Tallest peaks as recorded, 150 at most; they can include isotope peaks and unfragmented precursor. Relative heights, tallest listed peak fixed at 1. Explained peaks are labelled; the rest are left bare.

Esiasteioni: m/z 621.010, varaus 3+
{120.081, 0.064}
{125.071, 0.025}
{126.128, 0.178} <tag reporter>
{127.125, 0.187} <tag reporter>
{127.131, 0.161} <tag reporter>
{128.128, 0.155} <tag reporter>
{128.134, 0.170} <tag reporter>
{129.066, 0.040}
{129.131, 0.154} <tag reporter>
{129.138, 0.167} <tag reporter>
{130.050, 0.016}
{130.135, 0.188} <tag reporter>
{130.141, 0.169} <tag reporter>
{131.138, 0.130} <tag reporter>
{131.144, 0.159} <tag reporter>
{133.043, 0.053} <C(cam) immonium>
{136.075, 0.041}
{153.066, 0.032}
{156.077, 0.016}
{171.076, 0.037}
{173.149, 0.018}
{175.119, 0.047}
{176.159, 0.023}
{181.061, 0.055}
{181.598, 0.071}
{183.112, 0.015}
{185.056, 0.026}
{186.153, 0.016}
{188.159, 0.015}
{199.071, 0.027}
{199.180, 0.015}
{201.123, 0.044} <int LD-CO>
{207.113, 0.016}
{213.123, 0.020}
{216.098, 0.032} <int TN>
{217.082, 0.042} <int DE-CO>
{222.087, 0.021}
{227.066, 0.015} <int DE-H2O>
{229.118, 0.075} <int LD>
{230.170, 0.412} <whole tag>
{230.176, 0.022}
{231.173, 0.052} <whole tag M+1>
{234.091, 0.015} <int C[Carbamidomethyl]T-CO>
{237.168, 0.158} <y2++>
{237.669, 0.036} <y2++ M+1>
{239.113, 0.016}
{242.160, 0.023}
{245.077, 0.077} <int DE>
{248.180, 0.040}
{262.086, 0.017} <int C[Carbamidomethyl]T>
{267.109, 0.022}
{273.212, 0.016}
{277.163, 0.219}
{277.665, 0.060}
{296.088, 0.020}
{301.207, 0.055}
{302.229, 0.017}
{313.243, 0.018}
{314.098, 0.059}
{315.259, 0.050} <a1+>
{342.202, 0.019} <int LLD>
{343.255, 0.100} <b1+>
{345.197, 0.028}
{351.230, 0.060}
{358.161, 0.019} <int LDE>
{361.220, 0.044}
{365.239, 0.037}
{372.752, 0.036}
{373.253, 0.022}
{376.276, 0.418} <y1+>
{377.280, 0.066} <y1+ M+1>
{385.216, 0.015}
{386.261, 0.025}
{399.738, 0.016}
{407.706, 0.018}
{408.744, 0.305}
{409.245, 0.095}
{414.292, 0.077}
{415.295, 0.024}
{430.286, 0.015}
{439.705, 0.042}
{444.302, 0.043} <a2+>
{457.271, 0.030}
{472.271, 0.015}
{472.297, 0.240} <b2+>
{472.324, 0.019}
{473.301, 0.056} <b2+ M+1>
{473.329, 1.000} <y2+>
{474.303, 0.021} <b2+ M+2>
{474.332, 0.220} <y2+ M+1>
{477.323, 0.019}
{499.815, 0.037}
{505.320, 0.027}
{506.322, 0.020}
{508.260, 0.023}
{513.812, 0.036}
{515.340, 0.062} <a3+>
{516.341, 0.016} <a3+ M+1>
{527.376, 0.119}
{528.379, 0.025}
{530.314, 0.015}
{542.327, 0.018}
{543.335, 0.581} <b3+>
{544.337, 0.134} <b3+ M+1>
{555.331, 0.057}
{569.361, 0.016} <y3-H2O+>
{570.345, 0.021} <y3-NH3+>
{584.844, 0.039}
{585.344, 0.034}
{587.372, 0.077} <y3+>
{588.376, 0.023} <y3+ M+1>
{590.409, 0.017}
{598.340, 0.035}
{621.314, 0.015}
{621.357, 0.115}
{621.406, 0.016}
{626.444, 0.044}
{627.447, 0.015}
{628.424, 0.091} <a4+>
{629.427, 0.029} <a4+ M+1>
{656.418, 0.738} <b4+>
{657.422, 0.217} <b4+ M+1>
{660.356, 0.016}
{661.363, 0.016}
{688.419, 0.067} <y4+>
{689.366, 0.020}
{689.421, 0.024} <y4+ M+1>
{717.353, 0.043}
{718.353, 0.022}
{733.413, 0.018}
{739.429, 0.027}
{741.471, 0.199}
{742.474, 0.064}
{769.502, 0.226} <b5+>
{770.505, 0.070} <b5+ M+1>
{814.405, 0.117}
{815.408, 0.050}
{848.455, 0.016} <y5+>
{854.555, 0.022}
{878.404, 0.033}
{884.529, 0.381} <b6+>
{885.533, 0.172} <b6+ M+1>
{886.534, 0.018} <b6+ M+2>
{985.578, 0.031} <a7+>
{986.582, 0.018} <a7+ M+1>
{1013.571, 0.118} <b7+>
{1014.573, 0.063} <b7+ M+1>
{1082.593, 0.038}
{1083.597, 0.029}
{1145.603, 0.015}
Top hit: [TMT6plex]-LEALLDEC[Carbamidomethyl]TNPK[TMT6plex], secure, 99%
Modified residues: a TMT 6/10/11-plex tag on the N-terminus, carbamidomethylation on C8 and a TMT 6/10/11-plex tag on K12
Formula: C75[13C]8H139N17[15N]2O26S
Monoisotopic mass: 1860.0068 Da
Intensity explained: 70%
Bonds covered: 11 of 11
Measured neutral mass: 1860.008 Da
Order not shown by the fragments: none

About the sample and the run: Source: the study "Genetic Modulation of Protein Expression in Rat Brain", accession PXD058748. Sample species: Rattus norvegicus. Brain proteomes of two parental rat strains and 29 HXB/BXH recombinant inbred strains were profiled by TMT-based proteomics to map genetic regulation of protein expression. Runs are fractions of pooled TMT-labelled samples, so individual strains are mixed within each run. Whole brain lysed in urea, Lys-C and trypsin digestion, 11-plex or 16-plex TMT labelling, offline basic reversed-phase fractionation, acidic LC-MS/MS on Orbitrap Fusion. Experimental condition: material: whole brain. The proteins were cleaved with trypsin. Instrument: Orbitrap Fusion (fragmentation by HCD).